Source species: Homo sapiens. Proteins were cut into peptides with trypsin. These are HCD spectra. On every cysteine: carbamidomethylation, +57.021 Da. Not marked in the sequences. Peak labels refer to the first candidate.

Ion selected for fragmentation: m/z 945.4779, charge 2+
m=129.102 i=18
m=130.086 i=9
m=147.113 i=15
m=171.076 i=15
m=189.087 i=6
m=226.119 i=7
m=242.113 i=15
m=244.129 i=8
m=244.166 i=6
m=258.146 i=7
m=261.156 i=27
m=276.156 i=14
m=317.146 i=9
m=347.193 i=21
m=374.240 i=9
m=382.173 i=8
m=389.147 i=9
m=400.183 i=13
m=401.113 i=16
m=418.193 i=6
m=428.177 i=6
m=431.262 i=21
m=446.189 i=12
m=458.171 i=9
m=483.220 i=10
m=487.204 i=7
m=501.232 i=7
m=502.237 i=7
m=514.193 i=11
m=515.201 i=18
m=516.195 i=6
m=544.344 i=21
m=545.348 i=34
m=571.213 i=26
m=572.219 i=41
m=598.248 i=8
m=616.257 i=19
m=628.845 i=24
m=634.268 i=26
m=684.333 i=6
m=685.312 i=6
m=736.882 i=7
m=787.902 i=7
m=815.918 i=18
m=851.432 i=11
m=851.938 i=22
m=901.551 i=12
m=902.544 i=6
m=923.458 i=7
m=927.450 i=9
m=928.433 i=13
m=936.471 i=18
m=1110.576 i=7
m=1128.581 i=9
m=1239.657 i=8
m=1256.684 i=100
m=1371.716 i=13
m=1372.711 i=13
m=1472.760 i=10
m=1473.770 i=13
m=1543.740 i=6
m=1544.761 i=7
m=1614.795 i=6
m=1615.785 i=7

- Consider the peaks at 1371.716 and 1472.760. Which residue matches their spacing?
  The residue matching the gap of 101.044 is threonine (T), residue mass 101.048.

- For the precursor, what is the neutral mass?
  Mass (neutral) 1888.941 Da, computed as (m/z − 1.00728) × 2.

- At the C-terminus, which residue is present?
  Lysine (K).

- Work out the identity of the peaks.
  [(147.11, "y1"), (276.16, "y2"), (347.19, "y3"), (901.55, "y8"), (1256.68, "y11"), (628.85, "y11^2"), (1371.72, "y12"), (1472.76, "y13"), (736.88, "y13^2"), (815.92, "y15^2"), (851.43, "y16^2"), (189.09, "b2"), (317.15, "b4"), (418.19, "b5"), (634.27, "b7"), (1614.80, "b16"), (129.10, "y1-18"), (130.09, "y1-17"), (258.15, "y2-18"), (1239.66, "y11-17"), (171.08, "b2-18"), (242.11, "b3-18"), (400.18, "b5-18"), (501.23, "b6-18"), (616.26, "b7-18"), (936.47, "precursor-18^2"), (684.33, "int. PEEATR"), (851.94, "y16^2 iso1"), (1372.71, "y12 iso1"), (1473.77, "y13 iso1"), (1615.79, "b16 iso1")]

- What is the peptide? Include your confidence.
  TSAGTTDPEEATRLLAEK [0.99]